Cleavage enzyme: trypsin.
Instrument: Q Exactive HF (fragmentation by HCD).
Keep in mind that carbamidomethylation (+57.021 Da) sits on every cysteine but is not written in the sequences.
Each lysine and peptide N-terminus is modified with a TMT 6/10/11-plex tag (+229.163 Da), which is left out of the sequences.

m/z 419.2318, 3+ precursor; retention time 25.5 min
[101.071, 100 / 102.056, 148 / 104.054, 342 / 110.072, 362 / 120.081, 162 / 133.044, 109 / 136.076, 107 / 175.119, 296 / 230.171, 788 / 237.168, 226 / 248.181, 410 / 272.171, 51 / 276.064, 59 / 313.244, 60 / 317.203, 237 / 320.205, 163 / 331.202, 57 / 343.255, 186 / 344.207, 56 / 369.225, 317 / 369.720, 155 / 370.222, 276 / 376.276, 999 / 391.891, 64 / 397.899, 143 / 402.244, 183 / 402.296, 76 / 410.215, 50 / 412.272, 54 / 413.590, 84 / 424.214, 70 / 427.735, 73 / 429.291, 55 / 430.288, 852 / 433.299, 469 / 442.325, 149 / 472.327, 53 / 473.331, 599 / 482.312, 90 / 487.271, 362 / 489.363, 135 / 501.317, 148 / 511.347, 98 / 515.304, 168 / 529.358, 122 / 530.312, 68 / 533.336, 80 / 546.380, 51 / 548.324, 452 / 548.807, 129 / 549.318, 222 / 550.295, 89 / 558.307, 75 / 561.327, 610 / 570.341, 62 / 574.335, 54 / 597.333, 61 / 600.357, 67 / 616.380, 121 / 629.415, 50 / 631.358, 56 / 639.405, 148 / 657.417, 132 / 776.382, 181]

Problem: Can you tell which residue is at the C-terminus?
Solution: Lysine, written K.

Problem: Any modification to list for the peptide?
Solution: Yes, the peptide is modified: oxidation on M4.

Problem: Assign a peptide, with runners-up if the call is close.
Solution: SIMM[Oxidation]DGK
Probability correct: 0.98
Close rivals: nothing close

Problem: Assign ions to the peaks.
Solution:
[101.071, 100 [?] / 102.056, 148 [?] / 104.054, 342 [imm. M] / 110.072, 362 [?] / 120.081, 162 [?] / 133.044, 109 [?] / 136.076, 107 [?] / 175.119, 296 [?] / 230.171, 788 [cleaved tag] / 237.168, 226 [?] / 248.181, 410 [?] / 272.171, 51 [?] / 276.064, 59 [?] / 313.244, 60 [?] / 317.203, 237 [b1] / 320.205, 163 [?] / 331.202, 57 [?] / 343.255, 186 [?] / 344.207, 56 [?] / 369.225, 317 [?] / 369.720, 155 [?] / 370.222, 276 [?] / 376.276, 999 [y1] / 391.891, 64 [?] / 397.899, 143 [prec-CH4SO+++] / 402.244, 183 [?] / 402.296, 76 [a2] / 410.215, 50 [?] / 412.272, 54 [b2-H2O] / 413.590, 84 [?] / 424.214, 70 [?] / 427.735, 73 [?] / 429.291, 55 [?] / 430.288, 852 [b2] / 433.299, 469 [y2] / 442.325, 149 [?] / 472.327, 53 [?] / 473.331, 599 [?] / 482.312, 90 [?] / 487.271, 362 [?] / 489.363, 135 [?] / 501.317, 148 [?] / 511.347, 98 [?] / 515.304, 168 [?] / 529.358, 122 [?] / 530.312, 68 [y3-H2O] / 533.336, 80 [a3] / 546.380, 51 [?] / 548.324, 452 [y3] / 548.807, 129 [?] / 549.318, 222 [?] / 550.295, 89 [?] / 558.307, 75 [?] / 561.327, 610 [b3] / 570.341, 62 [?] / 574.335, 54 [?] / 597.333, 61 [?] / 600.357, 67 [?] / 616.380, 121 [?] / 629.415, 50 [?] / 631.358, 56 [y4-CH4SO] / 639.405, 148 [?] / 657.417, 132 [?] / 776.382, 181 [?]]
Probably co-isolated: TAVCDIPPR, charge 3, m/z 419.90; its peaks: 175.119 is y1, 272.171 is y2, 369.225 is y3, 482.312 is y4, 597.333 is y5, 776.382 is b5